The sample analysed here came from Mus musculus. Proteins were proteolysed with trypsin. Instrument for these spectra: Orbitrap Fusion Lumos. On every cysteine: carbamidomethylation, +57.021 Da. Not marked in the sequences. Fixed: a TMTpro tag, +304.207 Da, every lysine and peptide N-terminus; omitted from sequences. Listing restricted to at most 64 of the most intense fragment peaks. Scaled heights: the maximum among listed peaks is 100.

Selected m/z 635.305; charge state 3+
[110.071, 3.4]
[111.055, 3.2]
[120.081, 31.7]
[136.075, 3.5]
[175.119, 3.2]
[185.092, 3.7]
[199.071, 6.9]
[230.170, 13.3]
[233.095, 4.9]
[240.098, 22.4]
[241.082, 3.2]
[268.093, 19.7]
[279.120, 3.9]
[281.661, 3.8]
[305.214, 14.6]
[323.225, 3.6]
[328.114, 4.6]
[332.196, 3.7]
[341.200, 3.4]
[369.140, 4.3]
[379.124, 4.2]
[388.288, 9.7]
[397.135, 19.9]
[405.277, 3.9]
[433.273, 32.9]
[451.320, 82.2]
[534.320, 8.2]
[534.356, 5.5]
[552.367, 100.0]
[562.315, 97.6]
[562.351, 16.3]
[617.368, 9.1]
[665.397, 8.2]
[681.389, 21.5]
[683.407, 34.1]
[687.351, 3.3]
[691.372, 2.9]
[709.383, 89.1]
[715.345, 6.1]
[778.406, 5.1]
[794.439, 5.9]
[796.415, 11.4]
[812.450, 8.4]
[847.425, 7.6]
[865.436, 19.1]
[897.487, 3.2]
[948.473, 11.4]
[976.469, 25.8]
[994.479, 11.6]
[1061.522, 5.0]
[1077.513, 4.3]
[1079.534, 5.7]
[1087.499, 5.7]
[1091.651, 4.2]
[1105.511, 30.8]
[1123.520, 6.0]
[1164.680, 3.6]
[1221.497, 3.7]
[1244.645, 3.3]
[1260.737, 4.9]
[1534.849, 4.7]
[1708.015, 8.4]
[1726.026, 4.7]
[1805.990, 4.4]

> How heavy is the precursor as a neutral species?
The m/z less the proton mass (1.00728), all multiplied by 3, is 1902.893 Da.

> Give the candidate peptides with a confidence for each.
QEFSS(+79.97)EEMTK
Confidence: 0.95

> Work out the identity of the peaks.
{"552.367": "y2", "562.315": "b2", "709.383": "b3", "451.320": "y1", "683.407": "y3", "433.273": "b1", "120.081": "Imm-F", "681.389": "a3", "865.436": "b5-H3PO4", "305.214": "tag ion", "994.479": "b6-H3PO4", "796.415": "b4", "812.450": "y4", "534.320": "a2", "665.397": "y3-H2O", "1123.520": "b7-H3PO4", "794.439": "y4-H2O", "534.356": "y2-H2O", "778.406": "b4-H2O", "233.095": "internal MT", "405.277": "a1", "1221.497": "b7", "691.372": "b3-H2O"}

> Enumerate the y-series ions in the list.
y1, y2, y3 and y4.

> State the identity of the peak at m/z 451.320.
Ion y1 is the peak at m/z 451.320: the last residue (K), charge 1+.